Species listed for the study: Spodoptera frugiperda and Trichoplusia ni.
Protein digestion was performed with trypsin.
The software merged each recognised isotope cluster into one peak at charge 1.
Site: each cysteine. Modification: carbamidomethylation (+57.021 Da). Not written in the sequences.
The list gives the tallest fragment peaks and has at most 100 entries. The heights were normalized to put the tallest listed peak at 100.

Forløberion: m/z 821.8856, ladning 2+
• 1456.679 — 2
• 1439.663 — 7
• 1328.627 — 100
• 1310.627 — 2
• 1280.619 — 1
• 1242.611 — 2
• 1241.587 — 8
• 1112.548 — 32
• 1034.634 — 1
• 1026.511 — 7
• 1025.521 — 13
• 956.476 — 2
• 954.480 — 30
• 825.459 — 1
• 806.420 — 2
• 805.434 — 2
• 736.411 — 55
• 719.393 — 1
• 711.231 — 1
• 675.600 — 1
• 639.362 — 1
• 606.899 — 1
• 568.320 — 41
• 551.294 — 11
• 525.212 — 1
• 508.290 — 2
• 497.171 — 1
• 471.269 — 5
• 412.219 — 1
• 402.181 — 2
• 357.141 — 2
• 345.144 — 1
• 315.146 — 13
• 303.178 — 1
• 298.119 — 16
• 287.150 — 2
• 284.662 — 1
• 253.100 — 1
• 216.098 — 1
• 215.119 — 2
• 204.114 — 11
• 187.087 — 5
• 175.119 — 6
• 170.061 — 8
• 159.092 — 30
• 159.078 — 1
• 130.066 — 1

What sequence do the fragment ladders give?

The precursor ion (m/z 821.8856, charge 2+) has a neutral mass of 1641.757 Da.

We read the y series from the C-terminus, starting from water plus a proton (19.018):
y1 175.119: +156.101 = R
y2 303.178: +128.059 = Q
y4 471.269: +168.091 = a gap that could be A + P
y5 568.320: +97.051 = P
y6 639.362: +71.042 = A
y7 736.411: +97.049 = P
y9 954.480: +218.069 = a gap that could be A + M(+15.99), or M + S
y10 1025.521: +71.041 = A
y11 1112.548: +87.027 = S
y12 1241.587: +129.039 = E
y13 1328.627: +87.040 = S
y14 1456.679: +128.052 = Q
Remaining mass between the last y ion and MH+: 186.08 = W

Reading from the N-terminal end, the b series starts at a proton (1.007):
b2 315.146: +314.139 = a gap that could be Q + W
b3 402.181: +87.035 = S

Combined: WQSESA[218.069]PAP[168.091]QR. These steps give only the mass of each gap.

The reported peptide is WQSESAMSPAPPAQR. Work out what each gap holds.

218.069: MS, 218.073 by calculation
168.091: PA, 168.090 by calculation
Peptide mass: 1641.757 Da (calculated).

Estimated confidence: confident
Matched peaks:
- 175.12: y1
- 303.18: y2
- 471.27: y4
- 568.32: y5
- 639.36: y6
- 736.41: y7
- 412.22: y8 2+
- 954.48: y9
- 1025.52: y10
- 1112.55: y11
- 1241.59: y12
- 1328.63: y13
- 1456.68: y14
- 315.15: b2
- 402.18: b3
- 551.29: y5-NH3
- 719.39: y7-NH3
- 805.43: y8-H2O
- 806.42: y8-NH3
- 1310.63: y13-H2O
- 1439.66: y14-NH3
- 298.12: b2-NH3
- 287.15: a2
- 216.10: internal QS
- 159.09: imm W